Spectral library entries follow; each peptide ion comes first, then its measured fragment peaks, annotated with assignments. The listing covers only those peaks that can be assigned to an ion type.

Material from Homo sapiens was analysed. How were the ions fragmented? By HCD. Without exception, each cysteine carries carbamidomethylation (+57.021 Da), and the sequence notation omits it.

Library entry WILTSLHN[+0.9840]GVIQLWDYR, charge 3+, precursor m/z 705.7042
> 159.092[520] <imm. W>
> 175.119[210] <y1>
> 272.176[999] <a2>
> 300.171[173] <b2>
> 338.182[766] <y2>
> 453.208[77] <y3>
> 639.288[261] <y4>
> 692.340[70] <y11-H2O^2>
> 701.348[245] <y11^2>
> 752.376[233] <y5>
> 801.407[97] <y13^2>
> 823.431[74] <b14-NH3^2>
> 851.927[189] <y14^2>
> 880.425[262] <y6>
> 899.970[78] <y15-NH3^2>
> 908.476[466] <y15^2>
> 965.019[196] <y16^2>
> 993.525[245] <y7>
> 1149.605[259] <y9>
> 1264.633[530] <y10>
> 1401.700[206] <y11>
Certainty: secure